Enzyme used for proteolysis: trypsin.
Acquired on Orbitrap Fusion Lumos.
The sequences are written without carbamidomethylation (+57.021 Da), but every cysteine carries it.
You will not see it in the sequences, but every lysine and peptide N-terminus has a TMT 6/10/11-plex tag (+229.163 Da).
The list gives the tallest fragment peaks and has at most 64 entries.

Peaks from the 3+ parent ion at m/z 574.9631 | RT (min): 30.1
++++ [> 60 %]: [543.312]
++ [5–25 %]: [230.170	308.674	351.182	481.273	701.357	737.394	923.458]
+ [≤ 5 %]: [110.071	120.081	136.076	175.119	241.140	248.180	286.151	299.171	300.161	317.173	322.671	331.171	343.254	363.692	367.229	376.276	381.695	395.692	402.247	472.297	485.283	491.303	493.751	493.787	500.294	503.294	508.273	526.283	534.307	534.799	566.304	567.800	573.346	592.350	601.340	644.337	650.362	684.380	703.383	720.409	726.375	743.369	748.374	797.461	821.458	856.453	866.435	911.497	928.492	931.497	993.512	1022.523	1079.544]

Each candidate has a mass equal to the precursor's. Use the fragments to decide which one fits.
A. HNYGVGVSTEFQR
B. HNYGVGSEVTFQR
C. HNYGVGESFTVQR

Best fit: C

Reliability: 0.99
Peak labels:
  923.458 y8
  701.357 b4
  351.182 b4++
  737.394 y6
  230.170 intact tag
  481.273 b2
  175.119 y1
  503.294 y4
  241.140 b2++
  110.071 immonium H
  136.076 immonium Y
  367.229 b1
  317.173 y5-NH3++
  650.362 y5
  322.671 b3++
  1079.544 y10
  493.751 b7++
  402.247 y3
  485.283 y4-H2O
  644.337 b3
  1022.523 y9
  866.435 y7
  120.081 immonium F
  286.151 y2-NH3